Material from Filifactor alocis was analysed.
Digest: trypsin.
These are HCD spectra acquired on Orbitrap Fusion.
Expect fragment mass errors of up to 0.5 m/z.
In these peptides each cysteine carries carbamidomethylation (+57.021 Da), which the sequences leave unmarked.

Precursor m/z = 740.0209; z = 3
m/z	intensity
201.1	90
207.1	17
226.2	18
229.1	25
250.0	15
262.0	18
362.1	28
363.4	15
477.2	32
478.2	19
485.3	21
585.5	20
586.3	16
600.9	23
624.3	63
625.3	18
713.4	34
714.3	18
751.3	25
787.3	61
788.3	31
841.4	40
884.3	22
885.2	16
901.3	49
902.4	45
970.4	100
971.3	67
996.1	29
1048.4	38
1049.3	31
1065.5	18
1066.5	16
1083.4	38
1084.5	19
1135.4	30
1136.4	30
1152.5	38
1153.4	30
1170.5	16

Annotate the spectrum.
y3 at 362.1; y4 at 477.2; y5 at 624.3; y6 at 787.3; y7 at 901.3; y8 at 1048.4; y9 at 1135.4; b2 at 229.1; b6 at 713.4; b7 at 841.4; b8 at 970.4; b9 at 1083.4; b10 at 1170.5; y7-17 at 884.3; b9-18 at 1065.5; b10-18 at 1152.5; a2 at 201.1; y5 13C at 625.3; b6 13C at 714.3; y6 13C at 788.3; y7-17 13C at 885.2; b8 13C at 971.3; y8 13C at 1049.3; b9 13C at 1084.5; b10-18 13C at 1153.4

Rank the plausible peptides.
DLFSHLQELSFNYFDNTK, probability 0.99

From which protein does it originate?
ABC transporter, ATP-binding protein (HMPREF0389_01651, D6GU61), residues 107 to 124.

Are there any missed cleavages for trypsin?
No missed cleavages.

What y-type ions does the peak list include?
y3, y4, y5, y6, y7, y8 and y9.